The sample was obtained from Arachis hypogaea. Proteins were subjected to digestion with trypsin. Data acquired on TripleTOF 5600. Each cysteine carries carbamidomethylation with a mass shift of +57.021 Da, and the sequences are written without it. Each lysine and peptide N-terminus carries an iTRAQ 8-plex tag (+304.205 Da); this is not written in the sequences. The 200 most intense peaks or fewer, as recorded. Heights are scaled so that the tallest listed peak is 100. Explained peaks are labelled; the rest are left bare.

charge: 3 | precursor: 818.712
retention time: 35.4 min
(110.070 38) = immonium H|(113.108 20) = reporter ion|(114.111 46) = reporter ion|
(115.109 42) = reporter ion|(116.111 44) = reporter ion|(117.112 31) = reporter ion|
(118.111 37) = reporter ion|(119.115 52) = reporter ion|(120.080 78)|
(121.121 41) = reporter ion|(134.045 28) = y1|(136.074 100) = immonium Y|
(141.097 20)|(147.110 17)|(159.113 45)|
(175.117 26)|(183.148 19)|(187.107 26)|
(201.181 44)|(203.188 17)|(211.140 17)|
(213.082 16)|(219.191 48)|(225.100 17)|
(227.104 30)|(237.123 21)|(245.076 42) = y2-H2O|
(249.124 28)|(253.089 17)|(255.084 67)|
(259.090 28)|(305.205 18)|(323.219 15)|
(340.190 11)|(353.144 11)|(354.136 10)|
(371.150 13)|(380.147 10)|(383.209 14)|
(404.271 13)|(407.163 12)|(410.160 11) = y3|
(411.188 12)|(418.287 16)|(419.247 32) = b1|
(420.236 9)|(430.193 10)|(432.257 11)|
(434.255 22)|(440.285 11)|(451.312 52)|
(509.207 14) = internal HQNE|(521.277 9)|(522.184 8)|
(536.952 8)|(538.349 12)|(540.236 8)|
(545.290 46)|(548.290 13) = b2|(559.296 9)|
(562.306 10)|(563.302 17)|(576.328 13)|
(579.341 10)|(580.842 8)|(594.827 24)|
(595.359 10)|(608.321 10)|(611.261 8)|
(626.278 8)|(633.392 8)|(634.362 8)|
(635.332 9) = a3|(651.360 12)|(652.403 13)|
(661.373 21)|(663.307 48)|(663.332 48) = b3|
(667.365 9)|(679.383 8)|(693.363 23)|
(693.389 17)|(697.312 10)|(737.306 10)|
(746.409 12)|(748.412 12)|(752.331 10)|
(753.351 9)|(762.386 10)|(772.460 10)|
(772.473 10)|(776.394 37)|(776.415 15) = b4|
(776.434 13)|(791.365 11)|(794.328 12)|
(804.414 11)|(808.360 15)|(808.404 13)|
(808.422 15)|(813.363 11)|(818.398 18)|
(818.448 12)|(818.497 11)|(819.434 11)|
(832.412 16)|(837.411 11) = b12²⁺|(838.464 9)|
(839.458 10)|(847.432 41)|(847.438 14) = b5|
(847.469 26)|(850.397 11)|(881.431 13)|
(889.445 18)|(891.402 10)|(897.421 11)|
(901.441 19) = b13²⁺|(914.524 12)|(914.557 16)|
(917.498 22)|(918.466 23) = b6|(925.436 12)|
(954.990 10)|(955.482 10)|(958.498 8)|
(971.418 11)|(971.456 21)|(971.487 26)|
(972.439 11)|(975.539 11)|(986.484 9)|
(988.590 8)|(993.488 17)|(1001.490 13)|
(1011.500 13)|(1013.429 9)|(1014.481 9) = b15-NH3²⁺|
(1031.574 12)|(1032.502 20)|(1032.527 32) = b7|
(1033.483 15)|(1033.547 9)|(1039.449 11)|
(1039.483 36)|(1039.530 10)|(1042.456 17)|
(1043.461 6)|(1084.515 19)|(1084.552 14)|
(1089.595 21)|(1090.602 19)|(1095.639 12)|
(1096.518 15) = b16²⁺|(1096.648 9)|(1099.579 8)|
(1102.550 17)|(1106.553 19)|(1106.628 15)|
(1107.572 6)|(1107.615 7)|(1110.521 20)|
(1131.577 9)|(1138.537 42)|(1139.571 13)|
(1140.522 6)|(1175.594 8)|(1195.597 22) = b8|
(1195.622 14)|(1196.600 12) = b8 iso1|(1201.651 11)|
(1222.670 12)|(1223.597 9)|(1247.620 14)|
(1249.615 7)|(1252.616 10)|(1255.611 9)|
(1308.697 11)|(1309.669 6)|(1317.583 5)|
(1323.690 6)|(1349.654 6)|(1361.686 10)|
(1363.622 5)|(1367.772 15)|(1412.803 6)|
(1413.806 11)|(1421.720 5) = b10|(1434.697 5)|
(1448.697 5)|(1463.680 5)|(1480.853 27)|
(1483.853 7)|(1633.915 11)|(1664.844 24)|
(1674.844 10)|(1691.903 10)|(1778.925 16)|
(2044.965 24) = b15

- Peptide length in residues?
  Its length is 18 residues.

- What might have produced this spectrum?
  - NEDLAANYLLDHQNEFED (prob. 99%)

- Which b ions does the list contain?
  b1, b2, b3, b4, b5, b6, b7, b8, b10, b12, b13, b15 and b16.

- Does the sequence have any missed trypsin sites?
  Zero missed sites.

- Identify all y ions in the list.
  y1 and y3.

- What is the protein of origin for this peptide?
  DNA repair protein RAD23 (Ahy_A04g017094, A0A445D9W3), residues 544 to 561; it is shared, with other genes numbering 1.